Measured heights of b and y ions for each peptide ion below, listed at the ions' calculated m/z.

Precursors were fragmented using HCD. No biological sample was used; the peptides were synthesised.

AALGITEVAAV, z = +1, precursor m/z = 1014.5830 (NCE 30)
• moz:826.467; intensity:260; ann:b9+
• moz:755.430; intensity:520; ann:b8+
• moz:656.361; intensity:520; ann:b7+
• moz:527.319; intensity:260; ann:b6+
• moz:426.271; intensity:500; ann:b5+
• moz:313.187; intensity:1000; ann:b4+
• moz:260.160; intensity:80; ann:y3+
• moz:256.166; intensity:150; ann:b3+
• moz:143.081; intensity:70; ann:b2+

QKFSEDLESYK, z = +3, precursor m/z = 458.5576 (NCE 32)
• moz:1117.505; intensity:80; ann:y9+
• moz:970.436; intensity:150; ann:y8+
• moz:883.404; intensity:80; ann:y7+
• moz:848.415; intensity:20; ann:b7+
• moz:754.362; intensity:340; ann:y6+
• moz:735.331; intensity:150; ann:b6+
• moz:639.335; intensity:400; ann:y5+
• moz:623.304; intensity:60; ann:y10++
• moz:620.304; intensity:20; ann:b5+
• moz:526.251; intensity:1000; ann:y4+
• moz:491.261; intensity:50; ann:b4+
• moz:404.229; intensity:70; ann:b3+
• moz:397.208; intensity:910; ann:y3+
• moz:368.169; intensity:20; ann:b6++
• moz:320.171; intensity:40; ann:y5++
• moz:310.656; intensity:10; ann:b5++
• moz:310.176; intensity:460; ann:y2+
• moz:257.161; intensity:30; ann:b2+
• moz:199.108; intensity:20; ann:y3++
• moz:147.113; intensity:650; ann:y1+

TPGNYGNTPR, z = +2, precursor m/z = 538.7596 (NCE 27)
• moz:975.464; intensity:40; ann:y9+
• moz:878.411; intensity:390; ann:y8+
• moz:821.390; intensity:120; ann:y7+
• moz:805.348; intensity:20; ann:b8+
• moz:707.347; intensity:200; ann:y6+
• moz:544.284; intensity:280; ann:y5+
• moz:533.235; intensity:40; ann:b5+
• moz:488.236; intensity:1000; ann:y9++
• moz:487.262; intensity:30; ann:y4+
• moz:439.709; intensity:10; ann:y8++
• moz:373.219; intensity:30; ann:y3+
• moz:370.172; intensity:70; ann:b4+
• moz:272.172; intensity:70; ann:y2+
• moz:256.129; intensity:40; ann:b3+
• moz:199.108; intensity:100; ann:b2+

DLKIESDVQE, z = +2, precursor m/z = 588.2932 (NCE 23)
• moz:1028.526; intensity:450; ann:b9+
• moz:947.468; intensity:110; ann:y8+
• moz:900.467; intensity:900; ann:b8+
• moz:819.373; intensity:70; ann:y7+
• moz:801.399; intensity:1000; ann:b7+
• moz:706.289; intensity:50; ann:y6+
• moz:686.372; intensity:100; ann:b6+
• moz:599.340; intensity:400; ann:b5+
• moz:577.246; intensity:130; ann:y5+
• moz:514.767; intensity:280; ann:b9++
• moz:490.214; intensity:20; ann:y4+
• moz:470.297; intensity:170; ann:b4+
• moz:450.737; intensity:440; ann:b8++
• moz:401.203; intensity:170; ann:b7++
• moz:375.187; intensity:90; ann:y3+
• moz:357.213; intensity:100; ann:b3+
• moz:276.119; intensity:870; ann:y2+
• moz:229.118; intensity:160; ann:b2+
• moz:148.060; intensity:1000; ann:y1+